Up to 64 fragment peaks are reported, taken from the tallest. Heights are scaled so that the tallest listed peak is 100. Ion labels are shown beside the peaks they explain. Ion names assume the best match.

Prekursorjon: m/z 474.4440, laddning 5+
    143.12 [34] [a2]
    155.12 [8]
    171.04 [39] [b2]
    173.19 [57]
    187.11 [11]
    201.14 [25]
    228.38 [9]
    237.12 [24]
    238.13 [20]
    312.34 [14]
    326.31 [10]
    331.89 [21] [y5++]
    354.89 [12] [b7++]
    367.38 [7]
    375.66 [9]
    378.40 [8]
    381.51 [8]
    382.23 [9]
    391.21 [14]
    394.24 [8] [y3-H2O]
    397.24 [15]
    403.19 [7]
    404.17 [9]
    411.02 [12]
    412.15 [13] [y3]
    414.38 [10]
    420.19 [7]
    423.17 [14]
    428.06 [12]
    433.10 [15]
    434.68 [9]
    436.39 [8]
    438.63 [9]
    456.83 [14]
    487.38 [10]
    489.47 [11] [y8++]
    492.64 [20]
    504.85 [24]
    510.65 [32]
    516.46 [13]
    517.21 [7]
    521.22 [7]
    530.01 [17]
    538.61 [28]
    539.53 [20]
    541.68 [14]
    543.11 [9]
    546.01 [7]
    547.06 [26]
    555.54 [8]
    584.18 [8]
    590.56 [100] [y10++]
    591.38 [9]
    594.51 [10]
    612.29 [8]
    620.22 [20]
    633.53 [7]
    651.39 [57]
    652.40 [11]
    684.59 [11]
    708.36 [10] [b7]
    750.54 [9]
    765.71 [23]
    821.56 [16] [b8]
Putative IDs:
1. AVGHLDDLPGTLSDLSDLHAH(cam)K (0.45)
2. AVGHLDDLPGTLSDLSDLH(cam)AHK (0.10)
3. AVGHLDDLPGTLSDLSDLHAHK(cam) (0.10)
Localization is not certain.
Precursor neutral mass: 2367.184 Da

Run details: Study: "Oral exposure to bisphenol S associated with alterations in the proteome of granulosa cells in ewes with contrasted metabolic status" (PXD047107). Taxon: Ovis aries. Proteolysis was carried out with trypsin. Note that the instrument was LTQ Orbitrap Velos. Fragment masses are of low resolution, good to about 0.5 m/z.